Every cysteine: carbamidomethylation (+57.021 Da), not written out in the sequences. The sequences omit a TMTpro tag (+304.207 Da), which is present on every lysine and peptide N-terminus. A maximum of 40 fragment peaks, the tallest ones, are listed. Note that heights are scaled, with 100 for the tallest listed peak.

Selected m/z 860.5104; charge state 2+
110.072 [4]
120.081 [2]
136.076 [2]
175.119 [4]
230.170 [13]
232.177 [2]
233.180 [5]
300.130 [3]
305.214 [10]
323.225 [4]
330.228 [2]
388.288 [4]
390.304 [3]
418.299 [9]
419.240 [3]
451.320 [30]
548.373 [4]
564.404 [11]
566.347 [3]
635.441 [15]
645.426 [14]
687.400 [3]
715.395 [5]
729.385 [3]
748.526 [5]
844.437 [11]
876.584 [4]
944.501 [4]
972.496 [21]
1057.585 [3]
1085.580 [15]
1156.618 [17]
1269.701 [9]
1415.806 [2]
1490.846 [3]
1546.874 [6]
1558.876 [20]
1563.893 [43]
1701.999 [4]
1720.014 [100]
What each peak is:
y1 +K: 451.320
y2 +L: 564.404
y3 +A: 635.441
y4 +I: 748.526
y5 +Q: 876.584
b1 +L: 418.299
b4 +D[Dehydrated]EA: 715.395
b5 +E: 844.437
b6 +Q: 972.496
b7 +I: 1085.580
b8 +A: 1156.618
b9 +L: 1269.701
a1: 390.304
a4: 687.400
a6: 944.501
a7: 1057.585
prec: 1720.014
cleaved tag: 305.214
Candidate: LD[Dehydrated]EAEQIALK (0.40) or LD[Dehydrated]EAEQLALK (0.40) or LDE[Dehydrated]AEQIALK (0.10)
Observed mass: 1719.006 Da

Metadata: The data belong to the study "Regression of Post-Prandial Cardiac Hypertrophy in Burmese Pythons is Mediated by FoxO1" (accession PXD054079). Species sampled: Python bivittatus. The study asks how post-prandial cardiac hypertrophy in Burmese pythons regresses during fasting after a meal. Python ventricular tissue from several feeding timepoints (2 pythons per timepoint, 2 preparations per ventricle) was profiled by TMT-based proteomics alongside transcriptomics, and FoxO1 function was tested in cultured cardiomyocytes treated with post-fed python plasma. Experimental condition: material: heart ventricle tissue; mixed: pooled feeding timepoints (TMT multiplex). Proteins were cut into peptides with trypsin. The instrument used was Q Exactive HF-X. Where isotope peaks gave a fragment's charge, it was converted to its singly charged m/z.